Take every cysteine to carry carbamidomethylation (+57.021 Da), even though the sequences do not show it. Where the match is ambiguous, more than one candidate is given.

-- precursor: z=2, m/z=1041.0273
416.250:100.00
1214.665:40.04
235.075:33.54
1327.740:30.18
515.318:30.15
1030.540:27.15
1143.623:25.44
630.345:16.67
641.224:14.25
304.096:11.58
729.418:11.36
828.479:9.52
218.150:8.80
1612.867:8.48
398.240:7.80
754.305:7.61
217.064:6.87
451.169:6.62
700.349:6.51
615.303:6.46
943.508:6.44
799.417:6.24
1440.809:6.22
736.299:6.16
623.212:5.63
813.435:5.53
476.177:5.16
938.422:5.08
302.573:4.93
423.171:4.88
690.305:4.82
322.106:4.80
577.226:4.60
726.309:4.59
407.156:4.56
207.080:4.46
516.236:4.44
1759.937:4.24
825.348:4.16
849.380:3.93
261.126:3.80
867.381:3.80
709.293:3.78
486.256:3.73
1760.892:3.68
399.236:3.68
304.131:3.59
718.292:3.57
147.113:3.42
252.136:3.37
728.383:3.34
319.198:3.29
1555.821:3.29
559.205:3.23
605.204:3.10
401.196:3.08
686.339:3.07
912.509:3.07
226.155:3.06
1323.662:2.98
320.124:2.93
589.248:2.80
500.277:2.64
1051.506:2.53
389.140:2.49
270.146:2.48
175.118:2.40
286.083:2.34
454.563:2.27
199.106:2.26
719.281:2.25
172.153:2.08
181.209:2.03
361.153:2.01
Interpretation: M[Oxidation]SSFGDILALSDVVDVPTAK
Assignment confidence: confident
Mods: oxidation on M1
Chemical formula: C91H149N21O32S
Monoisotopic mass: 2080.0398 Da
Explained intensity: 79%
Bonds covered: 17 of 19
From protein: MGS-like domain-containing protein (ASPBRDRAFT_44222, A0A1L9UI06)
Residues: 311-330
Organism: Aspergillus brasiliensis
Residues the ladder does not order: M1-S2, G5-D6
Fragment annotation: 416.250 y4 | 1214.665 y12 | 235.075 b2 | 1327.740 y13 | 515.318 y5 | 1030.540 y10 | 1143.623 y11 | 630.345 y6 | 641.224 b6 | 304.096 b3-H2O | 729.418 y7 | 828.479 y8 | 218.150 y2 | 1612.867 y16 | 398.240 y4-H2O | 754.305 b7 | 217.064 b2-H2O | 451.169 b4-H2O | 943.508 y9 | 1440.809 y14 | 736.299 b7-H2O | 623.212 b6-H2O | 938.422 b9 | 690.305 b7-CH4SO | 322.106 b3 | 577.226 b6-CH4SO | 726.309 a7 | 407.156 int SFGD | 207.080 a2 | 1759.937 y17 | 849.380 b8-H2O | 867.381 b8 | 147.113 y1 | 252.136 int PTA-H2O | 319.198 y3 | 320.124 int FGD | 1051.506 b10 | 270.146 int PTA | 199.106 int PT

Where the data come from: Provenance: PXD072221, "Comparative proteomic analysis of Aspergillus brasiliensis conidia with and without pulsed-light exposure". Organism(s): Aspergillus brasiliensis CBS 101740. Experimental condition: strain: CBS 101740; material: conidia; treatment: pulsed light; dose: 1.24 J/cm2. Digested with trypsin. MS used: Q Exactive HF.